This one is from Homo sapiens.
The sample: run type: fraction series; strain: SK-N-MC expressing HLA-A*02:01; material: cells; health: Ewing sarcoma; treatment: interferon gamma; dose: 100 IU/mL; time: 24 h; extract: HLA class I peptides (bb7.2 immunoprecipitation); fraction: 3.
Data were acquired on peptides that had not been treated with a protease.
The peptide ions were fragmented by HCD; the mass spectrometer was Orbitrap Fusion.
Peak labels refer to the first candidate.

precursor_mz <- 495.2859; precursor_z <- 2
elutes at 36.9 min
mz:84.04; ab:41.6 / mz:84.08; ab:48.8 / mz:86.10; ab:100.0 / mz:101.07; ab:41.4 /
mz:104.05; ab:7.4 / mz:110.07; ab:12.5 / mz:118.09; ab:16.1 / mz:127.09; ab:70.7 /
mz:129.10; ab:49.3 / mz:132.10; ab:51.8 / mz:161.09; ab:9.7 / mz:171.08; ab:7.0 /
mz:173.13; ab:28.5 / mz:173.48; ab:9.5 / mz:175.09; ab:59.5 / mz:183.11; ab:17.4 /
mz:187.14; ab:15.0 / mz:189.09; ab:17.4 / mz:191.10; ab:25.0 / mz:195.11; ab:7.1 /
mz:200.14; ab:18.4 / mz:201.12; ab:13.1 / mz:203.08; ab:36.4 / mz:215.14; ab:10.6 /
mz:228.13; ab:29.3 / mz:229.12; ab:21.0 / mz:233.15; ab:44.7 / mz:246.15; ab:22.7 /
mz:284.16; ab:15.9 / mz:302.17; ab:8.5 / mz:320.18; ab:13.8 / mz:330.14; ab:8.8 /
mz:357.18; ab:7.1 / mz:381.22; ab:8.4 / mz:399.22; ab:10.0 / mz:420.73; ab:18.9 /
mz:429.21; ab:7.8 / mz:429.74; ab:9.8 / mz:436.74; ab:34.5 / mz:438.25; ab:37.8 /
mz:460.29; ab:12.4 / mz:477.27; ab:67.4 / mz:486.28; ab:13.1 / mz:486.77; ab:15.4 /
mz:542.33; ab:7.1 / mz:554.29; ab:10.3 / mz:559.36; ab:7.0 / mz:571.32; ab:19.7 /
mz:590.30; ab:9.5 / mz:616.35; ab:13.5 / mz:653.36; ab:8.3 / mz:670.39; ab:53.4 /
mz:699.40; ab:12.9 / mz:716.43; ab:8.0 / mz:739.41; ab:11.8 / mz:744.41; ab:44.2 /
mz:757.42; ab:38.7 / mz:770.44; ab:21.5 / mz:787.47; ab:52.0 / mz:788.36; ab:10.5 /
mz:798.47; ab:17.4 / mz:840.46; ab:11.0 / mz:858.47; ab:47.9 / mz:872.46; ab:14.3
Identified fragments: {"132.10": "y1 +I", "233.15": "y2 +T", "320.18": "y3 +S", "571.32": "b5", "670.39": "b6 +V", "757.42": "b7 +S", "858.47": "b8 +T", "429.74": "b8 2+", "215.14": "y2-H2O", "302.17": "y3-H2O", "554.29": "b5-NH3", "653.36": "b6-NH3", "739.41": "b7-H2O", "840.46": "b8-H2O", "420.73": "b8-H2O 2+", "486.28": "prec-H2O 2+", "486.77": "prec-NH3 2+", "330.14": "int. SNQ", "429.21": "int. SNQV", "84.04": "immonium Q-NH3", "84.08": "immonium K-NH3", "86.10": "immonium L/I", "101.07": "immonium Q"}
Top candidate: KLSNQVSTI (high)
Formula: C42H76N12O15
Error: +2.0 ppm
Matched intensity: 41%
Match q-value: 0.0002
Protein match: E3 ubiquitin-protein ligase HECTD1 (HECTD1, Q9ULT8)
Organism: Homo sapiens
Further peaks fit a co-eluting peptide: AMAKTLQQV, 2+, precursor 495.28. Ions: y1 118.09, b2 203.08, y2 246.15, b6 616.35, y6 716.43, b7 744.41, y7 787.47, b8 872.46